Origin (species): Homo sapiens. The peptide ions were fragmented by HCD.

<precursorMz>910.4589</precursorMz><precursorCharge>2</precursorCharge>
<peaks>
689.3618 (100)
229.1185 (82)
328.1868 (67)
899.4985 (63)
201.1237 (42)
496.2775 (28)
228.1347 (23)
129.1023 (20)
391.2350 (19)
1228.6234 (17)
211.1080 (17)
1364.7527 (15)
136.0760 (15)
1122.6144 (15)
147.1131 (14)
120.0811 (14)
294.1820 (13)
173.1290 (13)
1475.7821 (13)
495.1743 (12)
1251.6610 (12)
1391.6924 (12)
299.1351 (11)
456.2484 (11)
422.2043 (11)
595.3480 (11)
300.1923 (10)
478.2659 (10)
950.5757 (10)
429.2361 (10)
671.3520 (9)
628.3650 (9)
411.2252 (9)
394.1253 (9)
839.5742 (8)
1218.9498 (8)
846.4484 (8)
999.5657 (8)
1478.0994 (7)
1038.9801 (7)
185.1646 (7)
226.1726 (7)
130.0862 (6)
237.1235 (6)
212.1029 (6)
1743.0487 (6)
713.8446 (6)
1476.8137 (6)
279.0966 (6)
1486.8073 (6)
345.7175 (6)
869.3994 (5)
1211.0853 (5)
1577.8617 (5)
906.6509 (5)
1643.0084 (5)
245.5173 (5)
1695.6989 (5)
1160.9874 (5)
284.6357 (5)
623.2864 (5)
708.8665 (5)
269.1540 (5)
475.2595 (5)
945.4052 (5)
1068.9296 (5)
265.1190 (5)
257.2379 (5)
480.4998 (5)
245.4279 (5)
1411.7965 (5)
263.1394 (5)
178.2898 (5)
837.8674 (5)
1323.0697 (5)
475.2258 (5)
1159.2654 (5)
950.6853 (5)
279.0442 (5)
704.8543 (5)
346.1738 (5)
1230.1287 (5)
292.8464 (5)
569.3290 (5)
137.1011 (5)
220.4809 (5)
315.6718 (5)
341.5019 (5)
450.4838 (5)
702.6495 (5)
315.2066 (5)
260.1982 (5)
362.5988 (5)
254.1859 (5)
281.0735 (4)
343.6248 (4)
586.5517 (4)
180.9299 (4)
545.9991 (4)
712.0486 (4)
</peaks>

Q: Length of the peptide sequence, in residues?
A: 16 residues.

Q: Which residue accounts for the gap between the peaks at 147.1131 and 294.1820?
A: The spacing of 147.0689 matches phenylalanine (F), whose residue mass is 147.0684.

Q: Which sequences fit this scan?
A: VEVTYDDVPIPNSPFK
Match probability: 0.99

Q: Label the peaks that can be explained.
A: 120.0811 immonium F, 129.1023 y1-18, 130.0862 y1-17, 136.0760 immonium Y, 147.1131 y1, 201.1237 a2, 211.1080 b2-18, 212.1029 internal-PN, 229.1185 b2, 237.1235 internal-TY-28, 265.1190 internal-TY, 279.0966 internal-YD, 294.1820 y2, 299.1351 internal-PNS, 300.1923 a3, 328.1868 b3, 391.2350 y3, 394.1253 internal-YDD, 411.2252 b4-18, 429.2361 b4, 478.2659 y4, 495.1743 internal-TYDD, 671.3520 y6-18, 689.3618 y6, 899.4985 y8, 1228.6234 b11, 1391.6924 y12

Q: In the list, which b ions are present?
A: b2, b3, b4 and b11.

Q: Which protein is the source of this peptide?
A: Filamin-B (FLNB, O75369), residues 1304 to 1319.

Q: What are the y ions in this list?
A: y1, y2, y3, y4, y6, y8 and y12.

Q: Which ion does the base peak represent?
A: Ion: y6. m/z: 689.3618. Corresponds to the last 6 residues (PNSPFK), charge 1+.